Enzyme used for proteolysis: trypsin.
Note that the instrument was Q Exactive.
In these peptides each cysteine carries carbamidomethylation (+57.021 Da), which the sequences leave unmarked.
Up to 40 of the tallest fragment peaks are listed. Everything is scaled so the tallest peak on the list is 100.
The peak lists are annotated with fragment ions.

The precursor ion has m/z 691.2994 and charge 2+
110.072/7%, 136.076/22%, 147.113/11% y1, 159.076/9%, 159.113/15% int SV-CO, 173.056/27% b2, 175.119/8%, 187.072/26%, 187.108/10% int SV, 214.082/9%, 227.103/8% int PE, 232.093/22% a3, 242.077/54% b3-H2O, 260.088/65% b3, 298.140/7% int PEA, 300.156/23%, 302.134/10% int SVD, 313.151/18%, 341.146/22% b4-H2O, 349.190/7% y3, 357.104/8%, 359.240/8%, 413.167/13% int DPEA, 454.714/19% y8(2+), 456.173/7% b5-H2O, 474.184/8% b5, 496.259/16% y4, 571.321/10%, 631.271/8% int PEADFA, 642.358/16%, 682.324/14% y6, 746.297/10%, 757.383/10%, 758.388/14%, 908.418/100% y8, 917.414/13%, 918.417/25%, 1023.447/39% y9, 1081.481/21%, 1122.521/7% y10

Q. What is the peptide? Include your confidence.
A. DGSVDPEADFAMK (99%)
Probably mixed in: DALYCDAPDALR [z=2] - 175.119 -> y1; 187.072 -> b2; 300.156 -> b3; 359.240 -> y3; 571.321 -> y5; 642.358 -> y6; 757.383 -> y7; 917.414 -> y8